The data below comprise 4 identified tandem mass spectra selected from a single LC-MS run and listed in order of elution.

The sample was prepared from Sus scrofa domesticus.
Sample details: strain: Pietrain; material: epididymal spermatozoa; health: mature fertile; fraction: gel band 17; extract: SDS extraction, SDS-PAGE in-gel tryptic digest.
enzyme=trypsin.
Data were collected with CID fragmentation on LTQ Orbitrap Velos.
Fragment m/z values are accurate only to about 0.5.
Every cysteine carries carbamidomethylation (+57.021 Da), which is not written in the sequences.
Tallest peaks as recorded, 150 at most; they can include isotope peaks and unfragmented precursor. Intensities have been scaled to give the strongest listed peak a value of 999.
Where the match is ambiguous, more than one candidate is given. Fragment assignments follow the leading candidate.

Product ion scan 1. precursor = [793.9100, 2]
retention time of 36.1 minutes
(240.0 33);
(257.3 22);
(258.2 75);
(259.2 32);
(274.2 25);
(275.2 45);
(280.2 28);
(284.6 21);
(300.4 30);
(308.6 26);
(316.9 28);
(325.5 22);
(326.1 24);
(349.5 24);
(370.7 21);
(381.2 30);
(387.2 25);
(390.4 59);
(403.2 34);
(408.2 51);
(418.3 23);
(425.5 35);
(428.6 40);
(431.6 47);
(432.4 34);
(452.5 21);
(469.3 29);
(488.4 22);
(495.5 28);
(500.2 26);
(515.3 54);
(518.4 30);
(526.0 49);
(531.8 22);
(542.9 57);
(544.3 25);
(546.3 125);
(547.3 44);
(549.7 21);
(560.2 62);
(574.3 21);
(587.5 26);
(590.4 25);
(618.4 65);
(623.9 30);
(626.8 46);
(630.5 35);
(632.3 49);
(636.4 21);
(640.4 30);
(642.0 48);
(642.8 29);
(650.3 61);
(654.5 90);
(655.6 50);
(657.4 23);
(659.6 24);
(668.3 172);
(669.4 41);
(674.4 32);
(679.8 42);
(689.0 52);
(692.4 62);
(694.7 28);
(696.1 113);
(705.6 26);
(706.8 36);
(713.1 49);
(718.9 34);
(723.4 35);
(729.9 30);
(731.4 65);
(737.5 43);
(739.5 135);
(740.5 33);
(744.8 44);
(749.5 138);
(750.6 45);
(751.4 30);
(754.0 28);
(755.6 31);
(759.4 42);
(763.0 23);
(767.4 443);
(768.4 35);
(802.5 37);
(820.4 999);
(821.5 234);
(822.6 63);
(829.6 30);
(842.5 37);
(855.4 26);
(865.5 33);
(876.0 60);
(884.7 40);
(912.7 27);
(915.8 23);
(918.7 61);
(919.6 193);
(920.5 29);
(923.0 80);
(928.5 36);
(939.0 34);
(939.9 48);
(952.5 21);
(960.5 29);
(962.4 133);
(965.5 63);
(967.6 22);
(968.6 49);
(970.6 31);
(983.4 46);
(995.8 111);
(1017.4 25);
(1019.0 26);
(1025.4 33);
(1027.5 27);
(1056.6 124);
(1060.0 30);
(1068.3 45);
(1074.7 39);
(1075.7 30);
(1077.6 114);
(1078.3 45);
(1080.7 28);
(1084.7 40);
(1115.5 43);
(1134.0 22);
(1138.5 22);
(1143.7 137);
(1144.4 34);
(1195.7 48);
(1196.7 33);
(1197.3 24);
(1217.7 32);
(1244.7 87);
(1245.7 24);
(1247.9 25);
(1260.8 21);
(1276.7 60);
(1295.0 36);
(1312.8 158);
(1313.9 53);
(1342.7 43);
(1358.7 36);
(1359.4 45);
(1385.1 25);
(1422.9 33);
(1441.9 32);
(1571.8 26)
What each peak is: 275.2 y2, 390.4 y3, 560.2 y5, 650.3 b7-H2O, 668.3 b7, 669.4 b7 13C, 723.4 y6, 739.5 a8, 749.5 b8-H2O or y14-H2O^2, 767.4 b8, 768.4 b8 13C, 820.4 y7, 821.5 y7 13C, 919.6 y8, 920.5 y8 13C, 1056.6 y9, 1084.7 b11, 1143.7 y10, 1244.7 y11, 1245.7 y11 13C, 1312.8 b13, 1313.9 b13 13C
Call: AGTITSHVPYGIN(deam)QK
Confidence in the match: 98%
Modifications: deamidation on N13
Intensity explained: 40%

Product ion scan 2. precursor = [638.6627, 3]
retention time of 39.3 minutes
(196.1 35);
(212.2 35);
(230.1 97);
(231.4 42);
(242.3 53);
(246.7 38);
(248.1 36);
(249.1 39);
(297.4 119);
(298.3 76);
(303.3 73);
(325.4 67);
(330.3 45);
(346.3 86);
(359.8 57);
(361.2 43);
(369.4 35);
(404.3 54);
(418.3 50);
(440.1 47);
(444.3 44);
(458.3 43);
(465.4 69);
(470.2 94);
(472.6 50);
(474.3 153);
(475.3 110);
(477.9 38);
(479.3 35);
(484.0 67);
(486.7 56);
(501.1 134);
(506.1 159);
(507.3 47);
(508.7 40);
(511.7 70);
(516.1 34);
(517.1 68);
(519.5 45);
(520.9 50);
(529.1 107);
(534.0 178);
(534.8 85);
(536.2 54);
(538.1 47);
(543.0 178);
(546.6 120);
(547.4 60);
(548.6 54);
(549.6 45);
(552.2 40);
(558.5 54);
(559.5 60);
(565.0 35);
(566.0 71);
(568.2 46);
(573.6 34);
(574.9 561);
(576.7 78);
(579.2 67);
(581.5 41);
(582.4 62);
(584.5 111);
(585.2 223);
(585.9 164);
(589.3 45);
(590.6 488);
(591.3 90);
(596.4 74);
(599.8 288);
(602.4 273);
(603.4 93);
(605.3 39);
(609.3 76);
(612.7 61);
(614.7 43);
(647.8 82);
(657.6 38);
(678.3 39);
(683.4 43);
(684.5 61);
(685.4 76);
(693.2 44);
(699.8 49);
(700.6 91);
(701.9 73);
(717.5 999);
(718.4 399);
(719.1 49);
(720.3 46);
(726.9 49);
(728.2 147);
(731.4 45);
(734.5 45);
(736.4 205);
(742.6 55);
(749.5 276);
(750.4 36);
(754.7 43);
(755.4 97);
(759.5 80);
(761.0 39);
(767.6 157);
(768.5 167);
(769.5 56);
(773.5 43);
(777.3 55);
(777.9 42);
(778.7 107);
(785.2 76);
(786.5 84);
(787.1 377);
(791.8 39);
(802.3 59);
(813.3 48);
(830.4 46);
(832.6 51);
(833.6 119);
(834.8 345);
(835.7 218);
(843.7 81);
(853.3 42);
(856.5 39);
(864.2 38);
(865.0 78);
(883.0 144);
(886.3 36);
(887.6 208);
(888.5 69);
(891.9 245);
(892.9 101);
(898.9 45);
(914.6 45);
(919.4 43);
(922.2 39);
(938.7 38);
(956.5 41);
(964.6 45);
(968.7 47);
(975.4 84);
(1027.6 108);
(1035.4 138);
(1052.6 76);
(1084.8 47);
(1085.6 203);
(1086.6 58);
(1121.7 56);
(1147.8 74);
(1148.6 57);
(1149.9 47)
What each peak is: 230.1 b3 or y2-NH3, 346.3 y3, 474.3 y4, 534.0 b11-H2O^2, 543.0 b11^2, 584.5 y5-H2O, 590.6 b12-H2O^2, 599.8 b12^2, 602.4 y5, 603.4 y5 13C, 717.5 y6, 718.4 y6 13C, 749.5 b8-H2O, 750.4 b8-H2O 13C, 767.6 b8, 786.5 y14^2, 834.8 b16^2, 887.6 y8, 888.5 y8 13C, 891.9 b17^2, 1027.6 b10
Call: AGTITSHVPYGIN(deam)QKVNN
Confidence in the match: 85%
Could also be: AGTITSHVPYGINQ(deam)KVNN - 10%
The site of the modification is ambiguous.
Modifications: deamidation on N13
Intensity explained: 34%

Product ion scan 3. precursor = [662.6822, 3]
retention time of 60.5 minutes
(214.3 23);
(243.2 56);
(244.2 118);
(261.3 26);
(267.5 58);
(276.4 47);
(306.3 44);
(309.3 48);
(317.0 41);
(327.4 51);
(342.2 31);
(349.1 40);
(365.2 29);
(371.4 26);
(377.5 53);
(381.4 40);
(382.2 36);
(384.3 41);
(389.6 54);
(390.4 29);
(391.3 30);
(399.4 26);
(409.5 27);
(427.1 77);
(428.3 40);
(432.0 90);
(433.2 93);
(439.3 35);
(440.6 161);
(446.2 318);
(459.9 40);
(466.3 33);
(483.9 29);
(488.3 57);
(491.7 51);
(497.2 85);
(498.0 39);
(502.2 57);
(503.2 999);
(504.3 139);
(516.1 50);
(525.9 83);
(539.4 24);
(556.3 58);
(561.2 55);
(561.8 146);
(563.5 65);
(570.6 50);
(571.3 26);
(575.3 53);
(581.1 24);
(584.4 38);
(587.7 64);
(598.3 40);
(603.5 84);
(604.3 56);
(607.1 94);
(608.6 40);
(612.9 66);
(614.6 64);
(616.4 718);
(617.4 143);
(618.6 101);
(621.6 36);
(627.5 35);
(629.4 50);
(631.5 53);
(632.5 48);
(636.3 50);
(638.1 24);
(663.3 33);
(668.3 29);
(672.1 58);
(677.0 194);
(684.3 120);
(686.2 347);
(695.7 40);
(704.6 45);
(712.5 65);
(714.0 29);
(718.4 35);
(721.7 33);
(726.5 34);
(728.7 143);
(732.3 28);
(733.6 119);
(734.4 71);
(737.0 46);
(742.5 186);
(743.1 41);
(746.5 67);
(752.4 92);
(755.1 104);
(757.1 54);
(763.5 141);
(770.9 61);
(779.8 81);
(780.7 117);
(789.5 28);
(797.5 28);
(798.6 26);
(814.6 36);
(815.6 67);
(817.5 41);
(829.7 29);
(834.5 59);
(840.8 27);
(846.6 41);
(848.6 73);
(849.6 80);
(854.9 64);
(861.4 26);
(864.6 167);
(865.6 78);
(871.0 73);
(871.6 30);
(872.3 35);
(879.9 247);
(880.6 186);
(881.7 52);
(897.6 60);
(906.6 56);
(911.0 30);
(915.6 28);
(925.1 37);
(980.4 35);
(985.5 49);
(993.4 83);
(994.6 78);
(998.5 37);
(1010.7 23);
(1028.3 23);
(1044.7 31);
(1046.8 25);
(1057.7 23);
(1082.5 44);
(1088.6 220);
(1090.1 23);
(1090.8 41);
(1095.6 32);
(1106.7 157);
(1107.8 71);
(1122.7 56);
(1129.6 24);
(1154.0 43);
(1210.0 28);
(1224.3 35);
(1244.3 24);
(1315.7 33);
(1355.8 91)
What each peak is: 384.3 b4, 432.0 b9-H2O^2, 440.6 b9^2, 446.2 y4, 497.2 y9^2 or b10^2, 503.2 y5, 504.3 y5 13C, 556.3 b6, 561.8 b11^2, 603.5 y11^2 or b12-H2O^2, 616.4 y6, 617.4 y6 13C, 677.0 b13-H2O^2, 684.3 b7, 686.2 b13^2, 733.6 b14-H2O^2, 742.5 b14^2, 763.5 y7, 864.6 y8, 865.6 y8 13C, 880.6 b9, 881.7 b9 13C, 993.4 y9 or b10, 1088.6 y10-H2O, 1106.7 y10, 1107.8 y10 13C, 1122.7 b11
Call: KPASN(deam)GQPVLETFIGEAAR
Confidence in the match: 90%
Modifications: deamidation on N5
Intensity explained: 46%
Protein match: Actin like 9 (ACTL9, A0A4X1VLN3)
Location: 85-103
Species: Sus scrofa

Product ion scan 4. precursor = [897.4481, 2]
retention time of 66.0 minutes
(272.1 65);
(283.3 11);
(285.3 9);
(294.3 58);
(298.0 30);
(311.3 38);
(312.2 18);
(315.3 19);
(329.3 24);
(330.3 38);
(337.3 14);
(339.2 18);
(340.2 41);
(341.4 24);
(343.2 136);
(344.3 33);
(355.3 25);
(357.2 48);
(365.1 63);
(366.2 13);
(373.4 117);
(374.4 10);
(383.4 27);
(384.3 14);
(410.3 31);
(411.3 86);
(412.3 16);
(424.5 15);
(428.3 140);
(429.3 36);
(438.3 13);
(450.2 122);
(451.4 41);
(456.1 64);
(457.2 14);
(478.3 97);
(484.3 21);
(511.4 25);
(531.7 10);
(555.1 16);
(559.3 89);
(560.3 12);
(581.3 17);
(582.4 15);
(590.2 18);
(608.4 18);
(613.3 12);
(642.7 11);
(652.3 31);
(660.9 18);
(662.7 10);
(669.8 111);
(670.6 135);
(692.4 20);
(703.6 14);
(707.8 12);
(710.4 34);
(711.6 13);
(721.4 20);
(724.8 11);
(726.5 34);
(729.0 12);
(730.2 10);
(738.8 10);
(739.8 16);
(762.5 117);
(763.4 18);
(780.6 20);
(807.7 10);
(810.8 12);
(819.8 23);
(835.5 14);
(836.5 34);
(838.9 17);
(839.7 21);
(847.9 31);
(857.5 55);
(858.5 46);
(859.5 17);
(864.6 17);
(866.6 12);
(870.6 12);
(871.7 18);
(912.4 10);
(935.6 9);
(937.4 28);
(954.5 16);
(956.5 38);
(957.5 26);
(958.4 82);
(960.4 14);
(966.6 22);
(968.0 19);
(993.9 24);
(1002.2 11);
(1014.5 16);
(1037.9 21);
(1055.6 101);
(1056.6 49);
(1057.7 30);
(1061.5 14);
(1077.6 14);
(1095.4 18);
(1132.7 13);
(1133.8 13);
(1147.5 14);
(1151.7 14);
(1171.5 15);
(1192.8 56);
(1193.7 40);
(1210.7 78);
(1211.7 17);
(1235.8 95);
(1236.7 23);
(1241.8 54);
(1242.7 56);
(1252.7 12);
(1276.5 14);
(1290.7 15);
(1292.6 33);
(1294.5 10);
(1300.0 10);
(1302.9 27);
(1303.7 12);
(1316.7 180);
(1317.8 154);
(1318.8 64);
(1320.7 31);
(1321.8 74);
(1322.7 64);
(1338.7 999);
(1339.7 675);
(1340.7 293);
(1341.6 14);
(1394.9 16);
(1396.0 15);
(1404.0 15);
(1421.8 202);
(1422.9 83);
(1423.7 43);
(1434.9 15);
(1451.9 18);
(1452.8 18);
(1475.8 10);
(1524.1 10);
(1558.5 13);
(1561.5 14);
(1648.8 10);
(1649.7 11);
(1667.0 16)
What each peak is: 272.1 b3, 343.2 b4, 355.3 y3-H2O, 373.4 y3, 374.4 y3 13C, 428.3 a5, 484.3 y4-H2O, 559.3 y5, 560.3 y5 13C, 669.8 y12^2, 710.4 y6, 726.5 y13^2, 847.9 y16^2, 857.5 y7, 956.5 y8, 957.5 y8 13C, 1055.6 y9, 1056.6 y9 13C, 1235.8 b12, 1236.7 b12 13C, 1241.8 y11, 1292.6 b13, 1320.7 y12-H2O, 1338.7 y12, 1339.7 y12 13C, 1421.8 b14, 1422.9 b14 13C
Call: VGDAIPSVVVFEGEPEK, carrying a sodium ion in place of a proton (+21.982 Da) at an undetermined site
Confidence in the match: 90%